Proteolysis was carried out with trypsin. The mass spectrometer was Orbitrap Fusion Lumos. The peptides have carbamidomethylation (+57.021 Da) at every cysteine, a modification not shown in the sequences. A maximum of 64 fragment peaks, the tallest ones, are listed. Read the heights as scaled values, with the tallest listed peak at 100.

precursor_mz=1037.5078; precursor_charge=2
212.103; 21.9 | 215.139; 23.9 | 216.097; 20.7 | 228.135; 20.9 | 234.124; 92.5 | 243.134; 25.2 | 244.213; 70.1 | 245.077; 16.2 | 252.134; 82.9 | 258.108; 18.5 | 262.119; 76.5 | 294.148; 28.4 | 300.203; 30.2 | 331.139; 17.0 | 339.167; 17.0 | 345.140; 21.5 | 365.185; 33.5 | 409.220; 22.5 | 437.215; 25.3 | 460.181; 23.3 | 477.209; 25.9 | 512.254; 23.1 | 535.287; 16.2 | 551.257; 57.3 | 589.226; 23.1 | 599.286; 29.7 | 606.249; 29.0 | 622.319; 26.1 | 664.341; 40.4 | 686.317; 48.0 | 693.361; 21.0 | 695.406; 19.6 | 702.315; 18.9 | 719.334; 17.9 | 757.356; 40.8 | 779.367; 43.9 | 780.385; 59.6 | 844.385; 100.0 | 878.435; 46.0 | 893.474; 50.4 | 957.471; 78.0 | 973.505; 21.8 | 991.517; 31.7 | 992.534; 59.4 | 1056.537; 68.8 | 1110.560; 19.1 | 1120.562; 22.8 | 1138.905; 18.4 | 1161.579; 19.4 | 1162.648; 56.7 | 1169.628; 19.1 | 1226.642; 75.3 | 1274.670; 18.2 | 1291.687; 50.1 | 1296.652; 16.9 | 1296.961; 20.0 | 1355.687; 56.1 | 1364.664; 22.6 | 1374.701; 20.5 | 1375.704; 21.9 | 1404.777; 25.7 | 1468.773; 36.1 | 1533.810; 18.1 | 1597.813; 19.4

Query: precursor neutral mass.
Result 2073.001 Da; calc: (m/z − 1.00728) × 2.

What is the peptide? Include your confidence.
{"NFSGAELEGLVISASSFAM[Oxidation]K": "very high"}

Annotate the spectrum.
215.14  int. EL-28
216.10  int. SGA
234.12  a2
243.13  int. EL
258.11  int. GAE
262.12  b2
294.15  y2
331.14  b3-18
345.14  int. SGAE
365.19  y3
460.18  b5-17
477.21  b5
512.25  y4
535.29  y5-64
589.23  b6-17
599.29  y5
606.25  b6
622.32  y6-64
686.32  y6
693.36  y7-64
702.32  b7-17
719.33  b7
757.36  y7
780.39  y8-64
844.39  y8
893.47  y9-64
957.47  y9
992.53  y10-64
1056.54  y10
1162.65  y12-64
1169.63  y11
1226.64  y12
1291.69  y13-64
1355.69  y13
1404.78  y14-64
1468.77  y14
1533.81  y15-64
1597.81  y15

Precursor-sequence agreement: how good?
Expected m/z 1037.5117; deviation -3.8 ppm.